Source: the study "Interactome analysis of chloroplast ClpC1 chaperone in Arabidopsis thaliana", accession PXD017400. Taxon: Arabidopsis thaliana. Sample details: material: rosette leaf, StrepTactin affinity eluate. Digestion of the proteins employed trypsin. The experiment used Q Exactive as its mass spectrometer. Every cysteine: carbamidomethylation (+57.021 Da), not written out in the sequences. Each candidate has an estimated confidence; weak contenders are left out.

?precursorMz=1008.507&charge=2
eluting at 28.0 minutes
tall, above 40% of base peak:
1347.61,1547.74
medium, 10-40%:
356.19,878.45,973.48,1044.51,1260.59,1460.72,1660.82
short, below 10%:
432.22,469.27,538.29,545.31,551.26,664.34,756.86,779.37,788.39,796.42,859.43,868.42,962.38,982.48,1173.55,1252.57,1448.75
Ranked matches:
1. LNQLSISSEANAQDIEQR (prob. 0.99)
Matched intensity: 84%
Bond coverage: 12 of 17
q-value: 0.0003
Measured neutral mass: 2014.999 Da
Residues whose order the peaks leave open: L1-Q3, Q13-D14, E16-R18
Ions assigned: y(3) at 432.22 | y(4) at 545.31 | y(6) at 788.39 | y(7) at 859.43 | y(8) at 973.48 | y(9) at 1044.51 | y(10) at 1173.55 | y(11) at 1260.59 | y(12) at 1347.61 | y(13) at 1460.72 | y(14) at 1547.74 | y(15) at 1660.82 | b(3) at 356.19 | b(4) at 469.27 | b(5)-H2O at 538.29